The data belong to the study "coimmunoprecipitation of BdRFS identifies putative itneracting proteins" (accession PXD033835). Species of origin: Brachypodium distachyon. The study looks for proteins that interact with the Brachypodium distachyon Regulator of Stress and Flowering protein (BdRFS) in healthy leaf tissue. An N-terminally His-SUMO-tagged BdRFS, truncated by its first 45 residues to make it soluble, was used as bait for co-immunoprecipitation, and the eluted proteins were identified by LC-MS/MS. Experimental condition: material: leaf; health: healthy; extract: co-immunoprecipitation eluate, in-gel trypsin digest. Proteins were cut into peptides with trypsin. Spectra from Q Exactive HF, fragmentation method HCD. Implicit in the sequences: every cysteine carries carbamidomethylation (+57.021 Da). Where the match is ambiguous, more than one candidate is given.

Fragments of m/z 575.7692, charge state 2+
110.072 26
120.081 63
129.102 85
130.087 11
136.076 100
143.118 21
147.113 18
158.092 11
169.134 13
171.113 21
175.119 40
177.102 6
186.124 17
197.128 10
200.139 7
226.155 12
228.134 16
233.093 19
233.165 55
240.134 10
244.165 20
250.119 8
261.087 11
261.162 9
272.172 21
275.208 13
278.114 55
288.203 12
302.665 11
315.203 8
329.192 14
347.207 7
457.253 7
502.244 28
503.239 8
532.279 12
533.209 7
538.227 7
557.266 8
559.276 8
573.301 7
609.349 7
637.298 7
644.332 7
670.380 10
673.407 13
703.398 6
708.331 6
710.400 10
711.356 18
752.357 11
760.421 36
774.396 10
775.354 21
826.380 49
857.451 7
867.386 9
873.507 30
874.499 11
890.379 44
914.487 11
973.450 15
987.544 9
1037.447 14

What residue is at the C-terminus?
R (arginine).

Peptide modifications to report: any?
Yes, it carries oxidation on M6.

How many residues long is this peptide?
It has 10 residues.

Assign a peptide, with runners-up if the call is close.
{"IFDGNM[Oxidation]QGPR": "99%"}

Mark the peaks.
immonium F	120.081
y1-NH3	158.092
y1	175.119
a2	233.165
b2	261.162
y2	272.172
y3	329.192
y4	457.253
y7-CH4SO	711.356
y7	775.354
y8-CH4SO	826.380
y8	890.379
y9-CH4SO	973.450
y9	1037.447
Probably co-isolated: YNLGEGLEKK (2+, m/z 575.81): y1 147.113, y2 275.208, b2 278.114, y6 703.398, y7 760.421, y8 873.507, y9 987.544